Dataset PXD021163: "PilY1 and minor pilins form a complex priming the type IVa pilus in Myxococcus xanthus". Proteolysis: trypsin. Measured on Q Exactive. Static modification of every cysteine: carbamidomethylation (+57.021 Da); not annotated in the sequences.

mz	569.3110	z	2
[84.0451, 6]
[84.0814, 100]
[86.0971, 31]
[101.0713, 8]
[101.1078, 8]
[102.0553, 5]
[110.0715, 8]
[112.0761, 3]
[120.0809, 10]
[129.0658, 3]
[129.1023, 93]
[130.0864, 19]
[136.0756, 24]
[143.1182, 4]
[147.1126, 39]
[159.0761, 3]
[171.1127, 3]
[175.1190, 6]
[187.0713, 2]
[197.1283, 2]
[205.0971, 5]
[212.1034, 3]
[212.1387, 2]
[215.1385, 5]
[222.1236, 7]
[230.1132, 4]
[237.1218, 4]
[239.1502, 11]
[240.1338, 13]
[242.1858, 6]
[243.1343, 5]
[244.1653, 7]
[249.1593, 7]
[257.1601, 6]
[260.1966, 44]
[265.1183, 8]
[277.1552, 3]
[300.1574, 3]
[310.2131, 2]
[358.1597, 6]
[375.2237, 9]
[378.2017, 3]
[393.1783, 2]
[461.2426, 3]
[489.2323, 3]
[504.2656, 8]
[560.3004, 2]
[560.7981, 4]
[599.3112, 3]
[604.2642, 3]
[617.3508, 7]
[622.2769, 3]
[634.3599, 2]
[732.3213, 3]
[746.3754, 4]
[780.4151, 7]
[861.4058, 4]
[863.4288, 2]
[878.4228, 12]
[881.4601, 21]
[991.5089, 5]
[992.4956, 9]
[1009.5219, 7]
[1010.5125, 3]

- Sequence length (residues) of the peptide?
  9 amino acid residues.

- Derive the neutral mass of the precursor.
  A neutral mass of 1136.607 Da follows from (m/z − 1.00728) × 2.

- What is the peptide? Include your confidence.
  1) KQTYLEDLK (0.99)

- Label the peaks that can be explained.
  immonium K-NH3 (84.0814), y1-H2O (129.1023), y2 (260.1966), y1 (147.1126), immonium L/I (86.0971), immonium Y (136.0756), y7 (881.4601), y1-NH3 (130.0864), b2-NH3 (240.1338), b7 (878.4228), b2-H2O (239.1502), y8-NH3 (992.4956), y3 (375.2237), y4 (504.2656), immonium Q (101.0713), a1 (101.1078), internal TY (265.1183), y8 (1009.5219), internal YL-CO (249.1593), y6 (780.4151), y5 (617.3508), b2 (257.1601), immonium E-H2O (84.0451), y2-H2O (242.1858), internal LED (358.1597), internal LE-CO (215.1385), internal LE (243.1343), immonium E (102.0553), b8 (991.5089), internal TY-CO (237.1218), b7-NH3 (861.4058), prec-NH3(2+) (560.7981), b6-NH3 (746.3754), internal QT (230.1132), internal YL (277.1552), internal QT-H2O (212.1034), internal TYL (378.2017), b5 (634.3599), prec-H2O(2+) (560.3004), internal QTY (393.1783)